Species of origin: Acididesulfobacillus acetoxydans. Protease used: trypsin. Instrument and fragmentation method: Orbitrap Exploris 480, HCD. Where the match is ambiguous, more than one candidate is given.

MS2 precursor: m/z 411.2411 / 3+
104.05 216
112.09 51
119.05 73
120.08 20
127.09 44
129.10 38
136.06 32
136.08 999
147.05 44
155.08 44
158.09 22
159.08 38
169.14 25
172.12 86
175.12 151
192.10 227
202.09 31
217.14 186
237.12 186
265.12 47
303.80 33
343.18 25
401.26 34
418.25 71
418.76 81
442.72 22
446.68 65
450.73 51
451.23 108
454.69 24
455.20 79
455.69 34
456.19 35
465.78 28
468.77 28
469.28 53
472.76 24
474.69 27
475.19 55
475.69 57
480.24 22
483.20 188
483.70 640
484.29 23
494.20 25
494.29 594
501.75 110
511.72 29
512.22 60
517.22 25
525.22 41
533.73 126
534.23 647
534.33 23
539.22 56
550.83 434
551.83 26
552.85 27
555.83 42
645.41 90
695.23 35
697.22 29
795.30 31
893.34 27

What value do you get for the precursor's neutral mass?
Taking the proton mass 1.00728 off the m/z and then multiplying by 3 gives 1230.701 Da.

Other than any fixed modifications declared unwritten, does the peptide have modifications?
Negative.

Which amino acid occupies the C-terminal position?
Arginine (R).

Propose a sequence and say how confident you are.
{"MLGERPLLFR": 0.99}

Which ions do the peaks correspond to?
y8++ (494.29); y9++ (550.83); imm. M (104.05); a2 (217.14); y1 (175.12); y5 (645.41); y3-NH3 (418.25); imm. R-NH3 (112.09); y6++ (401.26); y7++ (465.78); internal-GER (343.18); y1-NH3 (158.09); imm. F (120.08)

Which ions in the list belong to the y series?
y1, y5, y6, y7, y8 and y9.

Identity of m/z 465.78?
The signal at m/z 465.78 is annotated y7++: the last 7 residues (ERPLLFR), charge 2+.

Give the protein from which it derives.
Hydrolase, NUDIX (DEACI_0684, A0A8S0Y1W9), residues 182 to 191.

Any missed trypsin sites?
None.